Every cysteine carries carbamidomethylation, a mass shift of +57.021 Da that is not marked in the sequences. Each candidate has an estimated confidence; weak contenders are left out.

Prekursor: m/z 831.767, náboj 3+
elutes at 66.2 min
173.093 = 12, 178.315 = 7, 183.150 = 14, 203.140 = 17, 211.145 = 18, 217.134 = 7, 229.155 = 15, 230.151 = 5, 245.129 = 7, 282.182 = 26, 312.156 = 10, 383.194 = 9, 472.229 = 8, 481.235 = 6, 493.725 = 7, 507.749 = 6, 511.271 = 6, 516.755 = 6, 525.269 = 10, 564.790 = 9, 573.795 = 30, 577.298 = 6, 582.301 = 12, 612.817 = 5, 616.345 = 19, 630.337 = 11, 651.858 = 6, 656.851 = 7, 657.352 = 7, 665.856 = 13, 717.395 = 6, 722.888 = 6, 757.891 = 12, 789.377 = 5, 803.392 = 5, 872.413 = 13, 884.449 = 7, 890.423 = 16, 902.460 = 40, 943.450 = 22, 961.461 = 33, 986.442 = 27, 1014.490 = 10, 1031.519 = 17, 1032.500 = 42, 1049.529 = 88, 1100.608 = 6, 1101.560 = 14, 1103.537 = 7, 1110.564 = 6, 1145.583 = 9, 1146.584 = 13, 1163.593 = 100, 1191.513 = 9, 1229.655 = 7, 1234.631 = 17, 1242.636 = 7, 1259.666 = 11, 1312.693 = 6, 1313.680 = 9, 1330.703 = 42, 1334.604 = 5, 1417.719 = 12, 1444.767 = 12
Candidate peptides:
  SSASTKGPSVFPLAPSSKSTSGGTAAL - 90%
Elemental formula: C107H177N29O39
Monoisotopic mass: 2492.2758 Da
Intensity explained: 68%
Bond coverage: 9 of 26
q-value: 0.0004
Protein match: Immunoglobulin gamma-1 heavy chain (P0DOX5)
Location: 118-144
Stretches of unproven order: S1-S9, P15-S16, S17-T24, A26-L27
What each peak is: 1163.59 (y13), 1049.53 (b11), 1032.50 (b11-NH3), 1330.70 (b14), 902.46 (b10), 573.80 (b12(2+)), 282.18 (PLA internal), 211.15 (PL internal), 203.14 (y2), 1234.63 (y14), 183.15 (PL-CO internal), 1101.56 (b24-H2O(2+)), 665.86 (b14(2+)), 1146.58 (b12), 757.89 (b16(2+)), 173.09 (TA internal), 582.30 (y13(2+)), 1444.77 (y16), 1259.67 (b13), 630.34 (b13(2+)), 525.27 (b11(2+)), 1145.58 (y13-H2O), 564.79 (b12-H2O(2+)), 1313.68 (b14-NH3), 657.35 (b14-H2O(2+) M+1), 884.45 (b10-H2O), 656.85 (b14-H2O(2+)), 1242.64 (b13-NH3), 245.13 (FP internal), 217.13 (FP-CO internal), 516.76 (b11-NH3(2+)), 1110.56 (b24(2+)), 1312.69 (b14-H2O), 722.89 (y16(2+)), 230.15 (TK internal), 803.39 (b9)

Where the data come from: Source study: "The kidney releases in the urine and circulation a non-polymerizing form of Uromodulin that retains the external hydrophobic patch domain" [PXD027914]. Sampled organism(s): Homo sapiens. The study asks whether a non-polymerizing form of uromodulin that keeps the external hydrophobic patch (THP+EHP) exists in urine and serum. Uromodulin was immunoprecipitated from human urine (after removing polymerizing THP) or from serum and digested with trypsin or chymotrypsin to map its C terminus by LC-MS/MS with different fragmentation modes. Sample details: method: Orbitrap Fusion Lumos, chymotrypsin digest, EThcD. Digested with chymotrypsin. Peptides were fragmented with HCD.